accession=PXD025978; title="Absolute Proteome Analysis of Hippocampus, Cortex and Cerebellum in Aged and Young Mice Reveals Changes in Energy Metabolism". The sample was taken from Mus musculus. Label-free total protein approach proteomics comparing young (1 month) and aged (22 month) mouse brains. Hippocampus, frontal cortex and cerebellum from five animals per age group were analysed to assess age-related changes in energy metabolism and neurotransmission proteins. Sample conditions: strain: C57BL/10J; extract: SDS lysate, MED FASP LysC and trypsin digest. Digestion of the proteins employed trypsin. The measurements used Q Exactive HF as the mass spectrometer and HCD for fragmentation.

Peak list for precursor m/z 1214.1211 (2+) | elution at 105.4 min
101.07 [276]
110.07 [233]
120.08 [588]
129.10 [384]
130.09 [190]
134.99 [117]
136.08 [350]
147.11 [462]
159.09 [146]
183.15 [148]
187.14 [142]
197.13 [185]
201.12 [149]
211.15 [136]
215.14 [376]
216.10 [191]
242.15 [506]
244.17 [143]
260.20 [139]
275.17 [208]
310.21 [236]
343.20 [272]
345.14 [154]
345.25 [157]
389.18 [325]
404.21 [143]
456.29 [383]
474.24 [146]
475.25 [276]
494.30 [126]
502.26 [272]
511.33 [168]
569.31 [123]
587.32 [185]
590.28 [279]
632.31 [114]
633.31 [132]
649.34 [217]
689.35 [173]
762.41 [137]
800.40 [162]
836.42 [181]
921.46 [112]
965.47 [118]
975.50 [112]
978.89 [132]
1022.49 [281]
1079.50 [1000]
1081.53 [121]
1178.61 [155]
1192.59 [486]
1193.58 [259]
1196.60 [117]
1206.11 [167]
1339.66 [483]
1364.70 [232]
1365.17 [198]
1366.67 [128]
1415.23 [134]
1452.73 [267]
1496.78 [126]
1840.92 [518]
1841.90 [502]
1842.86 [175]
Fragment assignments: 147.11 y1 +K, 275.17 y3 +GA, 404.21 y4 +E, 475.25 y5 +A, 590.28 y6 +D, 689.35 y7 +V, 836.42 y8 +F, 965.47 y9 +E, 1022.49 y10 +G, 1079.50 y11 +G, 1192.59 y12 +I, 1339.66 y13 +F, 1452.73 y14 +L, 1840.92 y17 +PYQ, 215.14 b2 +LT, 456.29 b4 +LQ, 587.32 b5 +M, 975.50 b8 +PYQ, 129.10 y1-H2O, 130.09 y1-NH3, 201.12 y2-NH3, 197.13 b2-H2O, 310.21 b3-H2O, 569.31 b5-H2O, 187.14 a2, 242.15 int(LQ), 343.20 int(TLQ), 389.18 int(PYQ), 474.24 int(TLQM), 502.26 int(PYQL), 649.34 int(PYQLF), 101.07 immonium Q, 120.08 immonium F, 136.08 immonium Y
Putative peptide: LTLQMPYQLFIGGEFVDAEGAK [near certain]
Formula: C112H171N25O33S | Calculated mass: 2426.2192 Da | Bond coverage: 16 of 21 | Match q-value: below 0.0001 | From protein: Cytosolic 10-formyltetrahydrofolate dehydrogenase (Aldh1l1, Q8R0Y6)